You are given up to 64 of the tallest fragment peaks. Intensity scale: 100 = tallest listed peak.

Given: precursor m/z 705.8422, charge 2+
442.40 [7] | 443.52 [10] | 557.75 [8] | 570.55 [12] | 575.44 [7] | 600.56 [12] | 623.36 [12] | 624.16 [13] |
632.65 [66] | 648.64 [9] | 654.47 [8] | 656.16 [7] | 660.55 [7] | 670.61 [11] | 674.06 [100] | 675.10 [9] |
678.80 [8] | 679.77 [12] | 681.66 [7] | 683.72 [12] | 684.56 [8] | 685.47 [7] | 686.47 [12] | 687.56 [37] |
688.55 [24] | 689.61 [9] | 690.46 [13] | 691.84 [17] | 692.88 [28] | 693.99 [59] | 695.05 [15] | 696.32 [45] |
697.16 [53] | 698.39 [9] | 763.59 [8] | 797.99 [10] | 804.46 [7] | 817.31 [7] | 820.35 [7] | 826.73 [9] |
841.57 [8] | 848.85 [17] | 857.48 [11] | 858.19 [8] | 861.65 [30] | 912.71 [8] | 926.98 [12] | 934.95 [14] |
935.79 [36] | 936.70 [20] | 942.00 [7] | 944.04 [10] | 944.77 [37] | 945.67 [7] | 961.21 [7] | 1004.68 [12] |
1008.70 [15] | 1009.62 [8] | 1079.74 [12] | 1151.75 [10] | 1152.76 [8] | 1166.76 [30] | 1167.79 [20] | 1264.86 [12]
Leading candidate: FPSAM[Oxidation]YQYFIK
Confidence in the match: almost certain
Elemental formula: C69H95N13O17S
Calculated monoisotopic mass: 1409.6690 Da
Precursor error: +0.6 ppm
Explained intensity: 28%
Cleavages seen: 9 of 10
Observed mass: 1409.670 Da
Peak annotations:
ion	m/z
y10++	632.65
precursor-H2O++	697.16
y9+	1166.76
y6+	861.65
y9+ 13C	1167.79
y7+	1008.70
y4+	570.55
b10+	1264.86
b8+	1004.68
y8+	1079.74
b9+	1151.75
b7+	841.57
b9+ 13C	1152.76
y7+ 13C	1009.62
y5-NH3+	681.66

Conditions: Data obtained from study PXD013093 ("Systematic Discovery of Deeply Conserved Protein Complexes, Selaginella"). Sampled organism(s): Selaginella moellendorffii. The protease here was trypsin. MS instrument: Orbitrap Fusion Lumos. Low-resolution MS/MS; allow 0.5 m/z on fragment masses.